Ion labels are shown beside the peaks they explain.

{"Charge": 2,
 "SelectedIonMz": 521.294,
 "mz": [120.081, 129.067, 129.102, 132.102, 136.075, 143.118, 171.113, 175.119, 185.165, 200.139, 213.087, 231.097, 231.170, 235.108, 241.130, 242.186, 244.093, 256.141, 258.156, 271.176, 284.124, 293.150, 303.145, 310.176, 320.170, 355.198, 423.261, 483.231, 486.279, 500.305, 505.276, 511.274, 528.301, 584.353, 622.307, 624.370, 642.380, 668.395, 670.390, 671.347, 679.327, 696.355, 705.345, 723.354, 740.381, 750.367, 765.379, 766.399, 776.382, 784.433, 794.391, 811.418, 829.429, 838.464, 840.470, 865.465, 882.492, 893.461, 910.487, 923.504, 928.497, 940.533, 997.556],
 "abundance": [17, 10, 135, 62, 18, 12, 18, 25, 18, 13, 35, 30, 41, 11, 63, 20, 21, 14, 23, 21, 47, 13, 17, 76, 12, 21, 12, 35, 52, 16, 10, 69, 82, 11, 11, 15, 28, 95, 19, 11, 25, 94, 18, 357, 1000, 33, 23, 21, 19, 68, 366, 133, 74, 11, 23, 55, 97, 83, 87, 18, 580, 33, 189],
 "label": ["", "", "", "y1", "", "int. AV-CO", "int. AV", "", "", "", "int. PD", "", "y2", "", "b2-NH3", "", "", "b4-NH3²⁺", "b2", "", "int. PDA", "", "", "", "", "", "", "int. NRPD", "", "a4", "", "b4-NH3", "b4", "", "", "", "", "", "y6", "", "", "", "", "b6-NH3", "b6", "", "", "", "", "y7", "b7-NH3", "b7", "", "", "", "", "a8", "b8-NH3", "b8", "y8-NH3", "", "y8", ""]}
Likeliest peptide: TRNRPDAVL (confident, 99%)
PTMs: none | Chemical formula: C43H76N16O14 | Monoisotopic mass: 1040.5727 Da | Intensity explained: 60% | Cleavages seen: 7 of 8 | Protein match: Threonylcarbamoyladenosine tRNA methylthiotransferase (Y92H12BL.1, Q8MXQ7) | Taxon: Caenorhabditis elegans | Precursor neutral mass: 1040.573 Da

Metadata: The sample originates from Caenorhabditis elegans. Sample conditions: strain: syp-4::ha(ie29); gfp::cosa-1(meIs8); genotype: HA-tagged SYP-4, GFP-tagged COSA-1; material: meiotic nuclei from germline; time: young adult (48 hours after L1); medium: peptone-enriched nematode growth medium with E. coli OP50; treatment: bait: anti-HA antibody (SYP-4::HA); extract: anti-HA immunoprecipitation, in-gel digestion. The peptides result from digestion with chymotrypsin.